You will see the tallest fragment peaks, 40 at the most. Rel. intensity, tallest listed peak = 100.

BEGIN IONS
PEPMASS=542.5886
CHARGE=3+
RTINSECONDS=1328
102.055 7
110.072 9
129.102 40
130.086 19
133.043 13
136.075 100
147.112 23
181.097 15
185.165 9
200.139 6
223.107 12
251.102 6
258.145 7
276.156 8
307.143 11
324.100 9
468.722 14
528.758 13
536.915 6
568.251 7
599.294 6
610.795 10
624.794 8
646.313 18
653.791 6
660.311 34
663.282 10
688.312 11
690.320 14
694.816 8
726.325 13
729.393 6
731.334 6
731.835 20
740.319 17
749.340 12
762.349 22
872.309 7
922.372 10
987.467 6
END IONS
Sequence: RYPSGEERC[+57.0215]IAC[+57.0215]K, 99%
Calculated mass: 1624.7450 Da
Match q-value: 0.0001
Protein match: NADH dehydrogenase [ubiquinone] iron-sulfur protein 8, mitochondrial (NDUFS8, O00217)
Protein's organism: Homo sapiens
Order taken from the database: R1-Y2, P3-E6, E7-C9
Assignments: 147.112 y1, 307.143 y2, 468.722 y7^2, 653.791 y11^2, 690.320 b6, 568.251 b9^2, 624.794 b10^2, 660.311 b11^2, 740.319 b12^2, 129.102 y1-18, 130.086 y1-17, 726.325 y12-18^2, 536.915 p-17^3, 102.055 immonium E, 133.043 immonium C(cam), 136.075 immonium Y

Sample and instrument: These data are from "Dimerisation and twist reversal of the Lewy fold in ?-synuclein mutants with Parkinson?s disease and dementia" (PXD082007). Source species: Homo sapiens. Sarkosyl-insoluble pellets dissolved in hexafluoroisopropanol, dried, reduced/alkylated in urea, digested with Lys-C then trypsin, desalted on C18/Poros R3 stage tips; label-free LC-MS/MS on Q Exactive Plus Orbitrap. Recorded for this sample: material: brain; extract: sarkosyl-insoluble fraction; method: label-free LC-MS/MS, Q Exactive Plus. The proteins underwent trypsin digestion. Fragmentation | HCD.